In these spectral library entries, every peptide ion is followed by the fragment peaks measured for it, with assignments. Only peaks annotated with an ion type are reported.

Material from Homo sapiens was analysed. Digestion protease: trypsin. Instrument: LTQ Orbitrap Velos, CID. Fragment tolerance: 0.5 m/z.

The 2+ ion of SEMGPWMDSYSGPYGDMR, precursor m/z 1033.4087
306.3: 9 "y2"
478.3: 11 "y4"
670.3: 7 "b6-H2O"
688.3: 5 "b6"
738.4: 30 "y6"
739.4: 12 "y6 M+1"
795.5: 62 "y7"
796.4: 19 "y7 M+1"
801.4: 13 "b7-H2O"
802.5: 5 "b7-H2O M+1"
819.4: 15 "b7"
831.6: 55 "y14²⁺"
860.1: 57 "y15²⁺"
882.5: 70 "y8"
883.4: 30 "y8 M+1"
916.4: 10 "b8-H2O"
917.4: 6 "b8-H2O M+1"
925.6: 100 "y16²⁺"
934.3: 20 "b8"
935.4: 7 "b8 M+1"
1021.4: 6 "b9"
1024.7: 15 "precursor-H2O²⁺"
1045.5: 14 "y9"
1046.5: 10 "y9 M+1"
1132.5: 34 "y10"
1133.4: 27 "y10 M+1"
1166.4: 10 "b10-H2O"
1184.4: 15 "b10"
1247.5: 51 "y11"
1248.5: 36 "y11 M+1"
1254.5: 6 "b11-NH3"
1271.4: 13 "b11"
1310.5: 6 "b12-H2O"
1311.5: 5 "b12-H2O M+1"
1378.5: 31 "y12"
1379.5: 19 "y12 M+1"
1570.7: 5 "b14-H2O"
1588.7: 10 "b14"
1589.7: 7 "b14 M+1"
1661.6: 5 "y14"
1662.7: 6 "y14 M+1"
1760.7: 19 "b16"
1761.7: 13 "b16 M+1"
Reliability: 99%